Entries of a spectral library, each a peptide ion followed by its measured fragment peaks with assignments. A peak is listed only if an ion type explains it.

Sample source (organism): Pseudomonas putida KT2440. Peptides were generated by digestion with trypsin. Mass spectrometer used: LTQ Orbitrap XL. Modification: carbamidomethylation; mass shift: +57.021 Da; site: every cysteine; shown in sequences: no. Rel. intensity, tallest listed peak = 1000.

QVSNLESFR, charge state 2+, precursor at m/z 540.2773
{86.097, 244} immonium L/I
{101.071, 63} a1
{120.081, 135} immonium F
{175.119, 144} y1
{200.139, 675} a2
{202.082, 118} internal SN
{210.124, 179} b2-H2O
{211.108, 58} b2-NH3
{228.135, 69} b2
{409.220, 370} y3
{531.272, 799} p-H2O++
{538.262, 408} y4
{651.347, 176} y5
{765.389, 103} y6
{852.419, 1000} y7
Posterior probability: 0.99

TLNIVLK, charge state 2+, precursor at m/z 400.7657
{72.081, 71} immonium V
{74.061, 172} a1
{84.081, 36} immonium K-NH3
{86.097, 790} immonium L/I
{129.102, 120} y1-H2O
{130.086, 38} y1-NH3
{147.113, 173} y1
{187.144, 1000} a2
{200.139, 17} internal LN-CO
{215.139, 124} b2
{228.134, 115} internal LN
{260.196, 170} y2
{327.203, 165} internal NIV
{359.265, 108} y3
{586.391, 281} y5
{699.470, 17} y6
Posterior probability: 0.99

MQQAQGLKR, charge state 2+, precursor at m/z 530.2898
{101.071, 89} immonium Q
{104.053, 1000} immonium M
{175.119, 326} y1
{243.080, 170} b2-NH3
{260.106, 627} b2
{388.165, 80} b3
{392.225, 108} y7-NH3++
{456.256, 363} y8-NH3++
{473.320, 144} y4
{601.374, 188} y5
{672.414, 442} y6
{783.448, 68} y7-NH3
{800.470, 881} y7
Posterior probability: 0.99